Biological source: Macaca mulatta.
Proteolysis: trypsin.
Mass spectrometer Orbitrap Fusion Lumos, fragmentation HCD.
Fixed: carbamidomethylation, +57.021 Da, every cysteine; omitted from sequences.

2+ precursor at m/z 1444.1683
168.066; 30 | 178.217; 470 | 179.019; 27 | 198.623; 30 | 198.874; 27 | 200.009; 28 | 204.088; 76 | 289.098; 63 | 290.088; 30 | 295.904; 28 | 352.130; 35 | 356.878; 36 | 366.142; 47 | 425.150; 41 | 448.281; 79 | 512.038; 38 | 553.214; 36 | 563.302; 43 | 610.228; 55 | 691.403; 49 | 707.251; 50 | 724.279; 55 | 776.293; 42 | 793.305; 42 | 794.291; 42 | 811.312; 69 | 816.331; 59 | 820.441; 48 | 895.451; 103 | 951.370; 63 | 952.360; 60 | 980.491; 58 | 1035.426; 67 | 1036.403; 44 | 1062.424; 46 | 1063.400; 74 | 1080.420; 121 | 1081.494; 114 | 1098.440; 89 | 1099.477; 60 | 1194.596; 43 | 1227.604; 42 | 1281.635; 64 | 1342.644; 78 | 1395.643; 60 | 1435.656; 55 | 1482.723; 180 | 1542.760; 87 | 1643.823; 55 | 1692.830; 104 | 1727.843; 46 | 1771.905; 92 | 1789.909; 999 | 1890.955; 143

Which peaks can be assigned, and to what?
  448.281 y4+
  563.302 y5+
  691.403 y6+
  820.441 y7+
  980.491 y8+
  1194.596 y10+
  1281.635 y11+
  1482.723 y13+
  1692.830 y15+
  1789.909 y16+
  895.451 y16++
  1890.955 y17+
  425.150 b3+
  553.214 b4+
  610.228 b5+
  724.279 b6+
  811.312 b7+
  1098.440 b9+
  1771.905 y16-H2O+
  707.251 b6-NH3+
  793.305 b7-H2O+
  794.291 b7-NH3+
  1080.420 b9-H2O+
  1435.656 precursor-NH3++
  289.098 internal CQ

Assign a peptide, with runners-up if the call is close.
YTCQGNSWTPPISNSLTCEKDSLTK
Estimated confidence: firm, 99%
Alternative assignments: none

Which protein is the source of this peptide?
Complement component C6 (C6, F7HG52), residues 772 to 796; the same sequence is also encoded elsewhere (other genes: 1).

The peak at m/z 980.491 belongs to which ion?
What appears at m/z 980.491 is y8+, namely the last 8 residues (CEKDSLTK), charge 1+.

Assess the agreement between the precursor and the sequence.
The error is +2.0 ppm relative to the theoretical m/z of 1444.1655.

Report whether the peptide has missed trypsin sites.
Cleavage did not occur after K20; the total is 1.